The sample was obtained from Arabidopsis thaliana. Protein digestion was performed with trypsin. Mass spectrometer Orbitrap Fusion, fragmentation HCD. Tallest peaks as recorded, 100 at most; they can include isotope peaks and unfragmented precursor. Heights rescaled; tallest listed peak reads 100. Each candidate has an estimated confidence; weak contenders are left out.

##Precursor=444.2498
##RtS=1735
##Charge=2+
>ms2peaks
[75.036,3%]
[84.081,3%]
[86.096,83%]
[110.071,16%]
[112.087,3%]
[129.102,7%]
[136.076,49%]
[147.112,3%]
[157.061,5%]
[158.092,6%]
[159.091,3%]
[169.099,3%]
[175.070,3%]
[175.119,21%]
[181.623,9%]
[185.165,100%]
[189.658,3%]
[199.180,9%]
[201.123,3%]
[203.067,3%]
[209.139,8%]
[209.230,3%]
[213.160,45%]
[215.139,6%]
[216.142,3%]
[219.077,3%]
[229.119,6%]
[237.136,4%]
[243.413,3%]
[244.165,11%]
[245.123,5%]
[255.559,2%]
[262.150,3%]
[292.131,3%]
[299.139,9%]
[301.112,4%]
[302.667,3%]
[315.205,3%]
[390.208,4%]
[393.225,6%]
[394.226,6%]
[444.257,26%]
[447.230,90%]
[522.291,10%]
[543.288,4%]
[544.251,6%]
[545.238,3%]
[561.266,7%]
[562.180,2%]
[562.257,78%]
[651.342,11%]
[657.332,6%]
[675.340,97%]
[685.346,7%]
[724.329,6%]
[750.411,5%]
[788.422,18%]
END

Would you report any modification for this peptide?
No modification to report.

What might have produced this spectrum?
VLLDGGASR 99%

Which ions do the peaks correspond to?
175.12 [y1], 262.15 [y2], 390.21 [y4], 447.23 [y5], 562.26 [y6], 675.34 [y7], 788.42 [y8], 213.16 [b2], 158.09 [y1-NH3], 245.12 [y2-NH3], 544.25 [y6-H2O], 657.33 [y7-H2O], 185.17 [a2], 201.12 [internal LD-CO], 229.12 [internal LD], 301.11 [internal DGGA], 86.10 [Imm-L/I], 112.09 [Imm-R-NH3]

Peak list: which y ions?
y1, y2, y4, y5, y6, y7 and y8.

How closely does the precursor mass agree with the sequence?
The theoretical m/z is 444.2509, which gives an error of -2.5 ppm.

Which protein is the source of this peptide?
Protein unc-13 homolog (PATROL1, Q8RX56), residues 985 to 993 (other genes whose proteins hold it: 3).